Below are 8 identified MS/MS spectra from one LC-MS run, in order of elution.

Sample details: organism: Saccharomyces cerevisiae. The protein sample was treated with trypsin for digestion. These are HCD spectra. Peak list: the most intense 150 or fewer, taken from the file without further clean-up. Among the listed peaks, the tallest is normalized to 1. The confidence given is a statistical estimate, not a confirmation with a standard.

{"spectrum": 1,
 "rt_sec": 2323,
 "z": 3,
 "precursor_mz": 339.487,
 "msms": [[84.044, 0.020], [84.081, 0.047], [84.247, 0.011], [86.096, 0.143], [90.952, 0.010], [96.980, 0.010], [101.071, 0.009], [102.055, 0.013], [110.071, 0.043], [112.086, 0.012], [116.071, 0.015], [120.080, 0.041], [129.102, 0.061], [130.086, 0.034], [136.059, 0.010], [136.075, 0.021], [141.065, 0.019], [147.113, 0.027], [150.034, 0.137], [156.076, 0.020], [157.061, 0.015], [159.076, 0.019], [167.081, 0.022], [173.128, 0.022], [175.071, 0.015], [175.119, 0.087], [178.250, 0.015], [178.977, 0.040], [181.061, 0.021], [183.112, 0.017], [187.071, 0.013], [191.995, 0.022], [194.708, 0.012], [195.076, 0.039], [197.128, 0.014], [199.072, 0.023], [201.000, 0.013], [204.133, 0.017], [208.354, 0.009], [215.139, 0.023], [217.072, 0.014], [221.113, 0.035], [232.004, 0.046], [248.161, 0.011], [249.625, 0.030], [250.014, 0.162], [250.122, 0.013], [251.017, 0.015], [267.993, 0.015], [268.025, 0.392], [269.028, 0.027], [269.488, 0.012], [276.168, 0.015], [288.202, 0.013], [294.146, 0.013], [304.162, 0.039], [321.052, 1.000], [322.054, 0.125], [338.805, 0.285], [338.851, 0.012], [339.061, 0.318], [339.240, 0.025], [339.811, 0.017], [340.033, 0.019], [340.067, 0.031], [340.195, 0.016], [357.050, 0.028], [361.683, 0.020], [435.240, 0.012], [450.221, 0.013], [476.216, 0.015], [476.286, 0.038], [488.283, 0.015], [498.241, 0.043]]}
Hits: {"EM(+15.99)ELGHER": "90%"}
Modifications: oxidation on M2
Backbone bonds with an ion: 4 of 7
Ions assigned: 175.119 y1, 304.162 y2, 221.113 y3²⁺, 498.241 y4, 249.625 y4²⁺, 361.683 y6-H2O²⁺, 102.055 a1, 84.044 E-H2O immonium, 86.096 L/I immonium, 110.071 H immonium, 112.086 R-NH3 immonium

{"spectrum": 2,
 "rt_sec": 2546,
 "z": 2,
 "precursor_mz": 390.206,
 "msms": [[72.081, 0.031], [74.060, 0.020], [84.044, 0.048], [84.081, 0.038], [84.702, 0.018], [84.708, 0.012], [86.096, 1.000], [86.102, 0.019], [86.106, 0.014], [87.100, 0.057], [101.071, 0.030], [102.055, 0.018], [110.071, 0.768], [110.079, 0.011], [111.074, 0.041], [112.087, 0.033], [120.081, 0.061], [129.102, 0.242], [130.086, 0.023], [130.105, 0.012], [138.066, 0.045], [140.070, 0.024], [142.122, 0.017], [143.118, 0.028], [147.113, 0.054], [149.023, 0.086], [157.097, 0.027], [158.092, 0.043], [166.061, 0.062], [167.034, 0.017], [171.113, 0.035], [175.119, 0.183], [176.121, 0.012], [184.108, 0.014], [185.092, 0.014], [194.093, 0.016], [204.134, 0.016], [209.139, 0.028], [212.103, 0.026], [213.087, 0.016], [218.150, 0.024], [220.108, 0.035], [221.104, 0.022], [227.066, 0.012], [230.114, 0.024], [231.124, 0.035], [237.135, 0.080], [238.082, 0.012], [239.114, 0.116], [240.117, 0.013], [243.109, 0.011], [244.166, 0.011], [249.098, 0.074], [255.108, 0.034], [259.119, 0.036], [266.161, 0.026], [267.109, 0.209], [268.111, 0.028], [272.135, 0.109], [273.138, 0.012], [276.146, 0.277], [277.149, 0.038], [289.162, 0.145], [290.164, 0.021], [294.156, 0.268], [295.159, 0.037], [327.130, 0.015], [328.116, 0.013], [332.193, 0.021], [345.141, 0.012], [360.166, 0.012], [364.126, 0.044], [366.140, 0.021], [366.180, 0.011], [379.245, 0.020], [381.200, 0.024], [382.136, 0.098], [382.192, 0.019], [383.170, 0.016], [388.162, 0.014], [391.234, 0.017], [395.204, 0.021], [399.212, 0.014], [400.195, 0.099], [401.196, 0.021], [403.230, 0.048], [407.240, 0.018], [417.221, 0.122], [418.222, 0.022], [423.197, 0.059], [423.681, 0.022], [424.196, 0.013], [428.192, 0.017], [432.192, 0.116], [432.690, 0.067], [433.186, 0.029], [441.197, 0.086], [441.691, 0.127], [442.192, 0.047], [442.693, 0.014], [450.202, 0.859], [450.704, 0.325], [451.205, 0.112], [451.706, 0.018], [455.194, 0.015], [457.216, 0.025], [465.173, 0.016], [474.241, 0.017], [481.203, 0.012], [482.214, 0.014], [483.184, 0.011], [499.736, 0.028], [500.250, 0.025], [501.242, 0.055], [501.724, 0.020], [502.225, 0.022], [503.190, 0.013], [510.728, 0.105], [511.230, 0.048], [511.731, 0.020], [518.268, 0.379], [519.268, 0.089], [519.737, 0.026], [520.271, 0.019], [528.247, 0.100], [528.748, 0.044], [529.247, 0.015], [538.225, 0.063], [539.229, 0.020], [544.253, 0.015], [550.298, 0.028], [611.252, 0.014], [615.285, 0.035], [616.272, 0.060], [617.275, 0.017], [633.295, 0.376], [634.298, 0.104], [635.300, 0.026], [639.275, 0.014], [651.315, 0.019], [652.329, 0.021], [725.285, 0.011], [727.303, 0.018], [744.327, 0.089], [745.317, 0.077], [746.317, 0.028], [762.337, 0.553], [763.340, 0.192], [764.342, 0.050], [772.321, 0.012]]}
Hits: {"QTFANAK": "90%"}
Modifications: none
Backbone bonds with an ion: 5 of 6
Ions assigned: 147.113 y1, 218.150 y2, 332.193 y3, 403.230 y4, 550.298 y5, 230.114 b2, 633.295 b6, 129.102 y1-H2O, 130.086 y1-NH3, 212.103 b2-H2O, 213.087 b2-NH3, 544.253 b5-H2O, 615.285 b6-H2O, 616.272 b6-NH3, 101.071 a1, 381.200 prec-H2O²⁺, 74.060 T immonium, 84.044 Q-NH3 immonium, 84.081 K-NH3 immonium, 120.081 F immonium, 130.105 y1-H2O+i, 617.275 b6-NH3+i, 634.298 b6+i, 635.300 b6+2i
Probably co-isolated: LGVHEDTQNR [z=3] - 171.113 b2, 175.119 y1, 289.162 y2, 407.240 b4, 417.221 y3, 518.268 y4, 762.337 y6

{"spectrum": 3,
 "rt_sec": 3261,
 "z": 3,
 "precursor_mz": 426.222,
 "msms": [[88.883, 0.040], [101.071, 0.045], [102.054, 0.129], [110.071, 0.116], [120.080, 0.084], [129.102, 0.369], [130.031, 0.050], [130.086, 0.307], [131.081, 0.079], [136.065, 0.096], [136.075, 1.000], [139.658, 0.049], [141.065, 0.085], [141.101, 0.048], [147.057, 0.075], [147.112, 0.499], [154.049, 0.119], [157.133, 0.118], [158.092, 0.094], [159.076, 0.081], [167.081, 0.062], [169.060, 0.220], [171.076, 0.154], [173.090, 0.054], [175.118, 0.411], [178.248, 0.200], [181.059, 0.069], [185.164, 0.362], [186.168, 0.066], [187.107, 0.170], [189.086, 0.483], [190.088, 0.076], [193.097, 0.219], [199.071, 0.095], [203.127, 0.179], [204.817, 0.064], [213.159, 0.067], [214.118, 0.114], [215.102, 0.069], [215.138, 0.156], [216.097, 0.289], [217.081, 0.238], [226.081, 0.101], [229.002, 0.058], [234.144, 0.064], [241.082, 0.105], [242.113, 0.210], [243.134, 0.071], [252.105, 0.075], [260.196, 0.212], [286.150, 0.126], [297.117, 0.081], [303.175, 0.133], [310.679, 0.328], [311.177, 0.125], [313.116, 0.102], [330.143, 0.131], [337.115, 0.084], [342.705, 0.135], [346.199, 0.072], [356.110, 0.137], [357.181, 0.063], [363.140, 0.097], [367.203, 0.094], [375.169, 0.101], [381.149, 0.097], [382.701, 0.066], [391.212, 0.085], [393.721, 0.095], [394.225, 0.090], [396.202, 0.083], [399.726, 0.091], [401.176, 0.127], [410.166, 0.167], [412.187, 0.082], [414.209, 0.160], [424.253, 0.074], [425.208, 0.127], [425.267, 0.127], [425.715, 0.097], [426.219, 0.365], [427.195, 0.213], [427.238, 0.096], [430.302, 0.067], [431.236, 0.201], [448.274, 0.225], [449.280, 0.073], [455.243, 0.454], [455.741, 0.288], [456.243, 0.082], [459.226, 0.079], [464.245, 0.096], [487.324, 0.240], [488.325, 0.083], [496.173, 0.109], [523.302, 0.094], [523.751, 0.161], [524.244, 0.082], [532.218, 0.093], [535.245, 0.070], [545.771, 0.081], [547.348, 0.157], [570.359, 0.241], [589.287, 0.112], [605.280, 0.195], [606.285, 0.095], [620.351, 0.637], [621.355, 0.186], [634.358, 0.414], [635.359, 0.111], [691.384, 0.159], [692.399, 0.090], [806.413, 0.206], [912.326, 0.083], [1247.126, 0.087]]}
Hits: {"VLEEDAPGYKR": "99%"}
Modifications: none
Backbone bonds with an ion: 7 of 10
Ions assigned: 175.118 y1, 523.302 y4, 620.351 y5, 310.679 y5²⁺, 691.384 y6, 346.199 y6²⁺, 806.413 y7, 589.287 y10²⁺, 213.159 b2, 158.092 y1-NH3, 459.226 y8-H2O²⁺, 523.751 y9-H2O²⁺, 524.244 y9-NH3²⁺, 185.164 a2, 426.219 prec³⁺, 102.054 E immonium, 136.075 Y immonium, 186.168 a2+i, 311.177 y5²⁺+i, 621.355 y5+i

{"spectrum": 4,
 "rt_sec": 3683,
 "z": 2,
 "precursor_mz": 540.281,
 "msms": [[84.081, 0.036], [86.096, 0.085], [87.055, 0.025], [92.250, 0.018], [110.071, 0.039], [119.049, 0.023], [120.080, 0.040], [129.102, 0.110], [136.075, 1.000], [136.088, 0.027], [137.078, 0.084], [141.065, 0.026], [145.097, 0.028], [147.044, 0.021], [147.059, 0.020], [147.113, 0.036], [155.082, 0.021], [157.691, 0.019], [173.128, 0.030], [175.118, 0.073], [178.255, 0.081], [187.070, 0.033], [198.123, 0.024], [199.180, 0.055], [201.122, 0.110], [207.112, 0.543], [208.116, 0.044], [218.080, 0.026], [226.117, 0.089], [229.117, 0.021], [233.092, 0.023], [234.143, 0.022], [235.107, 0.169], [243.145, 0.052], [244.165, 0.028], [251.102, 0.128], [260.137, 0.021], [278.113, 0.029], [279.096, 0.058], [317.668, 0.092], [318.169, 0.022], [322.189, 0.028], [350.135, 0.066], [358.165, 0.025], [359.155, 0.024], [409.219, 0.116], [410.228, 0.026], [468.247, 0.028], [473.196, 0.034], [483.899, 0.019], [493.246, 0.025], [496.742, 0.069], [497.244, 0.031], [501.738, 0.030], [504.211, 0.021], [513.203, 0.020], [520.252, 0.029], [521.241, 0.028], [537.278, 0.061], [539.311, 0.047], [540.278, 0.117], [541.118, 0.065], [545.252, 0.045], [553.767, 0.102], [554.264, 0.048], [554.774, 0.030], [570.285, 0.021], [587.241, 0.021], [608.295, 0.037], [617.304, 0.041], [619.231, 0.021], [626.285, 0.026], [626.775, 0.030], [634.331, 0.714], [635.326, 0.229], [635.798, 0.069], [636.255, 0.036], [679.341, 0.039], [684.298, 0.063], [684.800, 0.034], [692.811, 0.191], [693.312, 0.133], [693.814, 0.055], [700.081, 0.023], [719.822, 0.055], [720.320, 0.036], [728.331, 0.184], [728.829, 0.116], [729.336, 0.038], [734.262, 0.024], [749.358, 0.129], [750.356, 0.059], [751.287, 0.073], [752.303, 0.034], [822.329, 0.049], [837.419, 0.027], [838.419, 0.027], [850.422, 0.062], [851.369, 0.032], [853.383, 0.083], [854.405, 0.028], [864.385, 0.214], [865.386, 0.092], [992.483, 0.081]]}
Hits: {"ILC[+71.0371]AYNSPK": "90%"}
Ions assigned: 147.113 y1, 244.165 y2, 608.295 y5, 679.341 y6, 853.383 y7, 749.358 b6, 129.102 y1-H2O, 617.304 b5-H2O, 199.180 a2, 540.278 prec²⁺, 84.081 K-NH3 immonium, 86.096 L/I immonium, 87.055 N immonium, 136.075 Y immonium, 137.078 Y immonium+i, 750.356 b6+i

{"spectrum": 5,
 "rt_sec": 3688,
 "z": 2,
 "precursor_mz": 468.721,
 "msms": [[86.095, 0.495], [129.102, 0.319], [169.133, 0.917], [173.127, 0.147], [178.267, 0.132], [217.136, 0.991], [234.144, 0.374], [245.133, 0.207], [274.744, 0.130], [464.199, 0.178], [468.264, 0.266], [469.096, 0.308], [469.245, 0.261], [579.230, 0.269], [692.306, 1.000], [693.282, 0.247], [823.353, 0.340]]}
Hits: {"LMIDDDSK": "99%"}
Modifications: none
Backbone bonds with an ion: 5 of 7
Ions assigned: 234.144 y2, 464.199 y4, 579.230 y5, 692.306 y6, 823.353 y7, 245.133 b2, 129.102 y1-H2O, 217.136 a2, 86.095 L/I immonium

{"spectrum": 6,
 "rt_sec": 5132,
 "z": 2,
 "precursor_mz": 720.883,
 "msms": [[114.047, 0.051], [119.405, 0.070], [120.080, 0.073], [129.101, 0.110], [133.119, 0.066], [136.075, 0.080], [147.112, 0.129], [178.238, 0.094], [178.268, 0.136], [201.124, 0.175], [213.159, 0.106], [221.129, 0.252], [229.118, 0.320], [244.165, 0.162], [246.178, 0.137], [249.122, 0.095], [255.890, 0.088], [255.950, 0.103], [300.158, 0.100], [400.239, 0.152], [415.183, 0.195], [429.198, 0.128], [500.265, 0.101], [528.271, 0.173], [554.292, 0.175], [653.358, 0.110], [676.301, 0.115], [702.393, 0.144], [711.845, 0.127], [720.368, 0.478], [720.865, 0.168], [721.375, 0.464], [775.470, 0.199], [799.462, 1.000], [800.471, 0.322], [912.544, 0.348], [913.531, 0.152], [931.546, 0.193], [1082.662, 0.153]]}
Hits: {"TFNM(+15.99)GVGM(+15.99)VLIVK": "90%"}
Modifications: oxidation on M4 and oxidation on M8
Backbone bonds with an ion: 5 of 12
Ions assigned: 147.112 y1, 246.178 y2, 775.470 y7, 931.546 y9, 249.122 b2, 129.101 y1-H2O, 221.129 a2, 120.080 F immonium

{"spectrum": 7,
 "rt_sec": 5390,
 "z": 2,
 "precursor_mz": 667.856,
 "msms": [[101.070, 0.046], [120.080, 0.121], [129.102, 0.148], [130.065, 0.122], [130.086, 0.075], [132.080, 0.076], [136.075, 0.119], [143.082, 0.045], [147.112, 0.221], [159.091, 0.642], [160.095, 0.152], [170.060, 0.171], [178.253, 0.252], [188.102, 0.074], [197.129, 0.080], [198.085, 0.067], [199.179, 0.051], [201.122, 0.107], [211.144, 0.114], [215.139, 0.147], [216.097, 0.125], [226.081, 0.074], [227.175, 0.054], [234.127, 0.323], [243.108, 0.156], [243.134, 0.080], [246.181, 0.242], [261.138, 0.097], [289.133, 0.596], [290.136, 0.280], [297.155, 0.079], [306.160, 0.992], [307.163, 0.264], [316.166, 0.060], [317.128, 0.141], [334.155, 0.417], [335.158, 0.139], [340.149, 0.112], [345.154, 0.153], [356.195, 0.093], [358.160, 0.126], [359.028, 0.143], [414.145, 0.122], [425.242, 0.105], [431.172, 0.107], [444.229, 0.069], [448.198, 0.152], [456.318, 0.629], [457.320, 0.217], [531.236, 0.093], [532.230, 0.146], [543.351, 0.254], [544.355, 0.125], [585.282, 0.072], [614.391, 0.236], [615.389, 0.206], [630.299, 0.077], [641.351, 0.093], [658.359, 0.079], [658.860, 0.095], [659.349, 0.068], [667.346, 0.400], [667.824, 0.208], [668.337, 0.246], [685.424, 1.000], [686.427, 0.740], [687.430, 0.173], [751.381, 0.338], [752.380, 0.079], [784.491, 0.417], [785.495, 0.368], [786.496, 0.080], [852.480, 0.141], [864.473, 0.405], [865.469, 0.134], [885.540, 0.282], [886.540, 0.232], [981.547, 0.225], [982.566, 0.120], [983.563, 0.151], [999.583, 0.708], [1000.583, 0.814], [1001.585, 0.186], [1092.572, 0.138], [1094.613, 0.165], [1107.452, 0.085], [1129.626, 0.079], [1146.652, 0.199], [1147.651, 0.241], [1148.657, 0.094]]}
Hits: {"ELDILSSTDITK": "90%"}
Modifications: none
Backbone bonds with an ion: 5 of 11
Ions assigned: 147.112 y1, 751.381 y7, 864.473 y8, 1092.572 y10, 243.134 b2, 358.160 b3, 129.102 y1-H2O, 130.086 y1-NH3, 340.149 b3-H2O, 215.139 a2, 752.380 y7+i, 865.469 y8+i

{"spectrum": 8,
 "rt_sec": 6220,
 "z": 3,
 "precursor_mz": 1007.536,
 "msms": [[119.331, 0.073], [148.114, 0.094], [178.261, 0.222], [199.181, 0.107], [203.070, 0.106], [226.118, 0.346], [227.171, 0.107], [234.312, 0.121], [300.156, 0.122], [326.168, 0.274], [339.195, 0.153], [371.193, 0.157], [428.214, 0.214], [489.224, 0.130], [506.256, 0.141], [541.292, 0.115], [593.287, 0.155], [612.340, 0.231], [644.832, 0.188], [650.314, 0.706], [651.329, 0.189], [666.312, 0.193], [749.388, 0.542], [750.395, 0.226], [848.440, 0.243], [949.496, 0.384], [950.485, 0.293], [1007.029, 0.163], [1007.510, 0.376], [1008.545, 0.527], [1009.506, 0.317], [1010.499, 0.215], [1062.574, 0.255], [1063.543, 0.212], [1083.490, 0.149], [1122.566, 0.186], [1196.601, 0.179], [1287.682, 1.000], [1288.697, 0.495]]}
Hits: {"LQDALAPLGGGSQSPIDLPQITVVGSQSSGK": "90%"}
Modifications: none
Backbone bonds with an ion: 11 of 30
Ions assigned: 506.256 y5, 593.287 y6, 650.314 y7, 749.388 y8, 848.440 y9, 949.496 y10, 1062.574 y11, 1287.682 y13, 428.214 b4, 541.292 b5, 612.340 b6, 489.224 y5-NH3, 1196.601 y25-NH3²⁺, 1063.543 b12-NH3, 226.118 internal PQ, 300.156 internal DAL, 326.168 internal PID, 371.193 internal DALA, 750.395 y8+i